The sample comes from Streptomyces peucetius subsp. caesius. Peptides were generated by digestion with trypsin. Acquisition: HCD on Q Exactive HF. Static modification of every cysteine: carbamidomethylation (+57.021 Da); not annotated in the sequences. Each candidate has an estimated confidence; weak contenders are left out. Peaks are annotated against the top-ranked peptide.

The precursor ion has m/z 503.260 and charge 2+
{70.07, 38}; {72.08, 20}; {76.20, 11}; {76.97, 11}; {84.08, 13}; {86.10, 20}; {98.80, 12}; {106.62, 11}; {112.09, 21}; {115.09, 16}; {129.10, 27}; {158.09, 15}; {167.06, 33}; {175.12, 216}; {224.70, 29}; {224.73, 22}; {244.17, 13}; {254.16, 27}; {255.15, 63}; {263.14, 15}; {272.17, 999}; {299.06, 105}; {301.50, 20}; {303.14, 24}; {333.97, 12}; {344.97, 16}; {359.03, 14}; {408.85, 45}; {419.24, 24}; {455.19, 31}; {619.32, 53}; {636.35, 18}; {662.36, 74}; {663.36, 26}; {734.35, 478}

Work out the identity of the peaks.
y2 at 272.17; b6 at 734.35; y1 at 175.12; y2-NH3 at 255.15; b5 at 619.32; imm(P) at 70.07; y2-H2O at 254.16; b3 at 419.24; imm(R-NH3) at 112.09; imm(V) at 72.08; b2 at 263.14; y1-NH3 at 158.09

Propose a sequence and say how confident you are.
  VYRAEDPR (high, 99%)

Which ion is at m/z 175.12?
m/z 175.12 is labelled y1, which refers to the last residue (R), charge 1+.

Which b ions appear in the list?
b2, b3, b5 and b6.